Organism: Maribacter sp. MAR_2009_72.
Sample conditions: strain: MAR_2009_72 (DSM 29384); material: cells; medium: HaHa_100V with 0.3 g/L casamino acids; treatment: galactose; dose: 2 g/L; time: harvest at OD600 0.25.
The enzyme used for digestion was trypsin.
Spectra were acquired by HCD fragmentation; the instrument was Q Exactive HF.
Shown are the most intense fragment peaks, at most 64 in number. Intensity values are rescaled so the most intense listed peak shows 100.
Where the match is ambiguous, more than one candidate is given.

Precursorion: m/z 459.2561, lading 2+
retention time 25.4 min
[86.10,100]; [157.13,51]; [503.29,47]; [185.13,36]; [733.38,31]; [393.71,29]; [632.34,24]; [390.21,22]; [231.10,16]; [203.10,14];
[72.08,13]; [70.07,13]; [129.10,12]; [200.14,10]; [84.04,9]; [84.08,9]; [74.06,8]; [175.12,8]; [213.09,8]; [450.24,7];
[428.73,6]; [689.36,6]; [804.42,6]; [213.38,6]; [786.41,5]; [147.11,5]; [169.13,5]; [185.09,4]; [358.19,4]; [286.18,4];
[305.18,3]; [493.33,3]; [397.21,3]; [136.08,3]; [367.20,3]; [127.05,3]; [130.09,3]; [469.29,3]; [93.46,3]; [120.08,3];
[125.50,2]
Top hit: LATELTNR [70%] or IATELTNR [30%]
Annotated peaks (top candidate): immonium T (74.06) | immonium E-H2O (84.04) | immonium L/I (86.10) | a2 (157.13) | y1 (175.12) | b2 (185.13) | int. TE-CO (203.10) | int. TE-H2O (213.09) | int. TE (231.10) | b3 (286.18) | y6-H2O(2+) (358.19) | y6(2+) (367.20) | y3 (390.21) | y7-H2O(2+) (393.71) | b4-H2O (397.21) | y4 (503.29) | y5 (632.34) | y6 (733.38) | y7-H2O (786.41) | y7 (804.42)